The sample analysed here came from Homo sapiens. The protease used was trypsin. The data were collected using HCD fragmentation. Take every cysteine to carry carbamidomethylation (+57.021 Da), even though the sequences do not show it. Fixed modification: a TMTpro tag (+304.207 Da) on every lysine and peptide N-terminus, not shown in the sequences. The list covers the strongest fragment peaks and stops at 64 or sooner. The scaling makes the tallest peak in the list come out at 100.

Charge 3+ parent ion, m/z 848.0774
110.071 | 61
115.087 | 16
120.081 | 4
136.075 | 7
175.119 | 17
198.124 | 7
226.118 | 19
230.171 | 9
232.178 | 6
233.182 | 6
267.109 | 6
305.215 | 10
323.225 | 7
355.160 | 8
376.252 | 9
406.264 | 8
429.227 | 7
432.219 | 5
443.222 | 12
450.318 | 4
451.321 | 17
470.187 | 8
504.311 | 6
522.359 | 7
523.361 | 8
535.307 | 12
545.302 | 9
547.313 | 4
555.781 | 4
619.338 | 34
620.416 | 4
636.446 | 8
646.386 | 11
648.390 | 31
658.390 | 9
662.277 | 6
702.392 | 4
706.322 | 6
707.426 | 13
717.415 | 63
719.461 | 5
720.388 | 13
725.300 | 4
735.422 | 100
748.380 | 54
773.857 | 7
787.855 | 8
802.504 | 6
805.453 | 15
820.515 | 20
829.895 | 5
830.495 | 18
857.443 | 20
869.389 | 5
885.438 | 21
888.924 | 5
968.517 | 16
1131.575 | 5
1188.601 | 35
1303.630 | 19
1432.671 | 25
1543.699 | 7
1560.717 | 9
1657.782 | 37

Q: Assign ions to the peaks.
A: y1 +R 175.119, y3 +QE 432.219, y4 +L 545.302, y5 +L 658.390, y6 +F 805.453, y7 +Y 968.517, y8 +Y 1131.575, y9 +G 1188.601, y10 +D 1303.630, y11 +E 1432.671, y12 +Q 1560.717, y13 +P 1657.782, b1 +A 376.252, b2 +Q 504.311, b3 +D 619.338, b4 +E 748.380, b5 +H 885.438, b5(2+) 443.222, b7(2+) +PQ 555.781, b10(2+) +EDG 706.322, b11(2+) +Y 787.855, b12(2+) +Y 869.389, y12-NH3 1543.699, y14-H2O(2+) 888.924, a4 720.388, a5 857.443, int PQ-CO 198.124, int PQ 226.118, int EH 267.109, int PQE 355.160, int PQED 470.187, H immonium 110.071, F immonium 120.081, Y immonium 136.075, cleaved tag 305.215

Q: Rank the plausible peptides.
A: AQDEHPQEDGYYFLLQER - firm, 99%